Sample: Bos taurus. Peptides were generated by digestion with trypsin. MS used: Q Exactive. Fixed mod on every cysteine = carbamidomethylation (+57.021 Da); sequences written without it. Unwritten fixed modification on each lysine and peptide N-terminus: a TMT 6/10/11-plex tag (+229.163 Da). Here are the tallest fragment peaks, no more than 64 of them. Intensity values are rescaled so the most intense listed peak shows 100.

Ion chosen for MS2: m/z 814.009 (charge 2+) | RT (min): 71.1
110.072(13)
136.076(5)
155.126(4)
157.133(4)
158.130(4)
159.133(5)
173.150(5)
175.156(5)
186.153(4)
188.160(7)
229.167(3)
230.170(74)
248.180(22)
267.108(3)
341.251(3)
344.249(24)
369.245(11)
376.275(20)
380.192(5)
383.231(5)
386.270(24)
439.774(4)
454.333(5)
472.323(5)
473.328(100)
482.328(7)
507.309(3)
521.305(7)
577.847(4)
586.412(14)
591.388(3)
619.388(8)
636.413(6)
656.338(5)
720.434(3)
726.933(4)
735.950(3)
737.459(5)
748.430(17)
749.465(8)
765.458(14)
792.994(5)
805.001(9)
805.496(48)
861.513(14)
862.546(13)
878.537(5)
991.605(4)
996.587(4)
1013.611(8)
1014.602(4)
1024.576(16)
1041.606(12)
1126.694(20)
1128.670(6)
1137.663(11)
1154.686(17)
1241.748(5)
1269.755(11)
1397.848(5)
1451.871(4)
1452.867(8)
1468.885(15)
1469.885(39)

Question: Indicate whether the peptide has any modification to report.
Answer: No modification to report.

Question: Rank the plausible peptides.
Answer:
* RIHELYLPK - almost certain, 99%

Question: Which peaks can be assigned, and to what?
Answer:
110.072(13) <imm H>
136.076(5) <imm Y>
155.126(4) <n/a>
157.133(4) <n/a>
158.130(4) <n/a>
159.133(5) <n/a>
173.150(5) <n/a>
175.156(5) <n/a>
186.153(4) <n/a>
188.160(7) <n/a>
229.167(3) <n/a>
230.170(74) <whole tag>
248.180(22) <n/a>
267.108(3) <int. HE>
341.251(3) <n/a>
344.249(24) <n/a>
369.245(11) <n/a>
376.275(20) <y1>
380.192(5) <int. IHE>
383.231(5) <b4++>
386.270(24) <b1>
439.774(4) <b5++>
454.333(5) <n/a>
472.323(5) <n/a>
473.328(100) <y2>
482.328(7) <b2-NH3>
507.309(3) <n/a>
521.305(7) <b6++>
577.847(4) <b7++>
586.412(14) <y3>
591.388(3) <n/a>
619.388(8) <b3-NH3>
636.413(6) <b3>
656.338(5) <n/a>
720.434(3) <n/a>
726.933(4) <n/a>
735.950(3) <n/a>
737.459(5) <a4>
748.430(17) <b4-NH3>
749.465(8) <n/a>
765.458(14) <b4>
792.994(5) <n/a>
805.001(9) <prec-H2O++>
805.496(48) <prec-NH3++>
861.513(14) <b5-NH3>
862.546(13) <n/a>
878.537(5) <b5>
991.605(4) <y6>
996.587(4) <n/a>
1013.611(8) <a6>
1014.602(4) <n/a>
1024.576(16) <b6-NH3>
1041.606(12) <b6>
1126.694(20) <a7>
1128.670(6) <y7>
1137.663(11) <b7-NH3>
1154.686(17) <b7>
1241.748(5) <y8>
1269.755(11) <n/a>
1397.848(5) <n/a>
1451.871(4) <n/a>
1452.867(8) <n/a>
1468.885(15) <n/a>
1469.885(39) <n/a>

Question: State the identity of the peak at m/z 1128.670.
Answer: m/z 1128.670: y7, the last 7 residues (HELYLPK), charge 1+.

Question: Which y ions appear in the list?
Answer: y1, y2, y3, y6, y7 and y8.